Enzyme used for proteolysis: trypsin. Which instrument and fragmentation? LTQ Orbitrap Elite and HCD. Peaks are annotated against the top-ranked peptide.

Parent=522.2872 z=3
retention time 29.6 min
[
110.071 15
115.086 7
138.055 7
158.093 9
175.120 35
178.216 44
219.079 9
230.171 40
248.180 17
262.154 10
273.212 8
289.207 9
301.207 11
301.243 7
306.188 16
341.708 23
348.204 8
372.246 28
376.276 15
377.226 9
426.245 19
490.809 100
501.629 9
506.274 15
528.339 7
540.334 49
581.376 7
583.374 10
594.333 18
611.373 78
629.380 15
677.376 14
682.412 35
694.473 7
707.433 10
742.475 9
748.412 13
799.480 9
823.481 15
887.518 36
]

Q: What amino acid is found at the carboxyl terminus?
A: That is arginine (R).

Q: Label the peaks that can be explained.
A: y1-NH3 158.093, y1 175.120, tag ion 230.171, y5 2+ 262.154, a1 273.212, b1 301.207, b2 372.246, y4 426.245, y5-NH3 506.274, b4 540.334, a5 583.374, y6 594.333, b5 611.373, y7-CH4SO 677.376, b6 682.412, y8-CH4SO 748.412

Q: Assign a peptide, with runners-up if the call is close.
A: (tmt)-AAPAAAAAM(ox)APPGPR 0.99

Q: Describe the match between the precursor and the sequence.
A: The error is +0.2 ppm, given a calculated m/z of 522.2871.

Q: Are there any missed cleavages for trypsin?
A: Count: 0.

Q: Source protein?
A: Dihydrolipoyllysine-residue acetyltransferase component of pyruvate dehydrogenase complex, mitochondrial (Dlat, Q8BMF4), residues 392 to 406.

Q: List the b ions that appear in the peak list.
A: b1, b2, b4, b5 and b6.